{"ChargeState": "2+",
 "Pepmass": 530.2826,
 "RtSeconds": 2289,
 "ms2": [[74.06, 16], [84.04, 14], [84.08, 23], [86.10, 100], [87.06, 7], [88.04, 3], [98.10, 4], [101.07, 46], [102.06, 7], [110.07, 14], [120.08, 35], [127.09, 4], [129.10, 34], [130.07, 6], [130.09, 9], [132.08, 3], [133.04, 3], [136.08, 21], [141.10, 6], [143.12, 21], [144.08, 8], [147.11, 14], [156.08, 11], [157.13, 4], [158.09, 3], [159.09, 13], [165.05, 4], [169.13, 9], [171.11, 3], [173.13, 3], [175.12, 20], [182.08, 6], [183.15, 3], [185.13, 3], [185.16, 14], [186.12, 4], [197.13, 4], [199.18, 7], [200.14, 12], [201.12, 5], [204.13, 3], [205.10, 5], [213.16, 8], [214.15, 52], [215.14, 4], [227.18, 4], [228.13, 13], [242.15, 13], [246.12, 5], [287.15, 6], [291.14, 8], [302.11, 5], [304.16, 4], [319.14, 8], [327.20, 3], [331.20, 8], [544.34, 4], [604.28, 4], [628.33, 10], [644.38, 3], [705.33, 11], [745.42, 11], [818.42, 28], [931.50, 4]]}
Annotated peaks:
mz,ion
74.06,immonium T
84.04,immonium Q-NH3
86.10,immonium L/I
88.04,immonium D
101.07,a(1)
158.09,y(1)-NH3
159.09,immonium W
175.12,y(1)
214.15,a(2)
242.15,b(2)
604.28,y(4)
705.33,y(5)
818.42,y(6)
931.50,y(7)
Match: (cam)-AILTQWDR
Reliability: 0.70
Competing matches: none of these - 0.30

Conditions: Sample conditions: material: liver. The digesting enzyme was trypsin. Fragmentation method: HCD.